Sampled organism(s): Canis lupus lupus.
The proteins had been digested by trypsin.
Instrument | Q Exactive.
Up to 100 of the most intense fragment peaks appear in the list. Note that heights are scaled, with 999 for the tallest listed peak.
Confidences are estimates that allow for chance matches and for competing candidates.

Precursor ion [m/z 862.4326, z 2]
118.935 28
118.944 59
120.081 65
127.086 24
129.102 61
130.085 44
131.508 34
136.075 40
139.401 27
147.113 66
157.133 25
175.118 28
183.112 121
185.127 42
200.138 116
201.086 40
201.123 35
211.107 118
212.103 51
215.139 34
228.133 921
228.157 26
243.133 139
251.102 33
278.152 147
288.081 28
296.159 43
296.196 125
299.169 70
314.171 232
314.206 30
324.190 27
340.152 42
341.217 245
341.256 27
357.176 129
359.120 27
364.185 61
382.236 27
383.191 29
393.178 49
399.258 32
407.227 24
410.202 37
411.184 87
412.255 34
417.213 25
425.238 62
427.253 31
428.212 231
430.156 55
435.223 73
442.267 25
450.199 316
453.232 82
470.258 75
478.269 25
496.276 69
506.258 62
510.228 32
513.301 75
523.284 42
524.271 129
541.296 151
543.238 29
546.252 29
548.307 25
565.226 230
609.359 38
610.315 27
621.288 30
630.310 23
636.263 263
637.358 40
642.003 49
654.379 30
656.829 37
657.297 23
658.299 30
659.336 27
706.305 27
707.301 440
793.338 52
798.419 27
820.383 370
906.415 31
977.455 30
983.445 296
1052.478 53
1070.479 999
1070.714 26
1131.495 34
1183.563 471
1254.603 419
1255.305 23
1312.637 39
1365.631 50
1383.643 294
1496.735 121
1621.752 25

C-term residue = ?
Lysine, K.

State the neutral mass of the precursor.
In daltons, 1722.851, from (m/z − 1.00728) × 2.

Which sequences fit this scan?
LNLEAISYLAADGDMK (0.99)

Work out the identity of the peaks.
147.113 y1
278.152 y2
393.178 y3
450.199 y4
565.226 y5
636.263 y6
707.301 y7
820.383 y8
983.445 y9
1070.479 y10
1183.563 y11
1254.603 y12
1383.643 y13
1496.735 y14
228.133 b2
341.217 b3
470.258 b4
541.296 b5
654.379 b6
129.102 y1-H2O
130.085 y1-NH3
1052.478 y10-H2O
1365.631 y13-H2O
211.107 b2-NH3
324.190 b3-NH3
453.232 b4-NH3
523.284 b5-H2O
524.271 b5-NH3
637.358 b6-NH3
200.138 a2
442.267 a4
513.301 a5
157.133 internal-AI-CO
183.112 internal-IS-H2O
185.127 internal-AI
201.086 internal-EA
201.123 internal-IS
215.139 internal-LE-CO
243.133 internal-LE
251.102 internal-SY
288.081 internal-DGD
296.159 internal-LEA-H2O
314.171 internal-LEA
357.176 internal-NLE
359.120 internal-ADGD
364.185 internal-ISY
427.253 internal-LEAI
428.212 internal-NLEA
435.223 internal-AISY
136.075 immonium Y

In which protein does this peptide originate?
Galectin (LGALS1, A0A8P0SV03), residues 174 to 189; it is shared, with other genes numbering 4.

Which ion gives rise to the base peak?
The ion y10 gives the peak at m/z 1070.479; it corresponds to the last 10 residues (SYLAADGDMK), charge 1+.